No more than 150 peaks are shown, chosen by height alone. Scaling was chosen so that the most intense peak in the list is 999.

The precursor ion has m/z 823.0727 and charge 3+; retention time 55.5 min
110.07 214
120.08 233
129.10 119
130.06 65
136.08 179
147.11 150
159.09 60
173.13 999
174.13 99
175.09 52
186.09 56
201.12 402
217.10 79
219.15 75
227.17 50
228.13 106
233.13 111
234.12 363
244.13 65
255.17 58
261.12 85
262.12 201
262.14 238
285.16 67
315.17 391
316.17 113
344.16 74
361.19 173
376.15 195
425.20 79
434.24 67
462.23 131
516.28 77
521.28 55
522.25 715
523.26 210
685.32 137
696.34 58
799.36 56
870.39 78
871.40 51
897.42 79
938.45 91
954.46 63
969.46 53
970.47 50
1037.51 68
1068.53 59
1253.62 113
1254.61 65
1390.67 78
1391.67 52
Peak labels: y1+ +K (147.11), y2+ +D (262.14), y3+ +Y (425.20), y4+ +P (522.25), y5+ +Y (685.32), y6+ +N (799.36), y7+ +A (870.39), y8+ +V (969.46), y9+ +V (1068.53), y12+ +GGA (1253.62), y13+ +H (1390.67), y17++ (897.42), b2+ +SL (201.12), b3+ +N (315.17), b4+ +F (462.23), y1-H2O+ (129.10), y2-H2O+ (244.13), a2+ (173.13), a4+ (434.24), internal-AN (186.09), internal-LN (228.13), internal-YP-CO (233.13), internal-NF-CO (234.12), internal-YP (261.12), internal-NF (262.12), internal-VAN (285.16), internal-NFV (361.19), internal-PYD (376.15), imm(H) (110.07), imm(F) (120.08), imm(Y) (136.08), a2+ isotope (174.13), b3+ isotope (316.17), y4+ isotope (523.26), y7+ isotope (871.40), y8+ isotope (970.47), y12+ isotope (1254.61), y13+ isotope (1391.67)
Peptide: SLNFVLSANMHGGAVVANYPYDK
P(correct): 99%
Competing matches: none
Formula: C111H167N29O33S
Precursor mass error: -1.6 ppm
Explained intensity: 88%
Cleavages seen: 15 of 22
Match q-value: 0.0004
Organism: Mus musculus
Observed mass: 2466.196 Da
Order taken from the database: S1-L2, V5-L6, S7-M10, G12-A14

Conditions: organism=Mus musculus. The study used heparin affinity proteomics to identify heparin-binding proteins in pancreas and plasma of normal mice and mice with caerulein-induced acute pancreatitis. This dataset covers the heparin-bound fraction of plasma from normal mice and mice with acute pancreatitis. Cleaved with trypsin. Measurements were performed with Q Exactive as the instrument.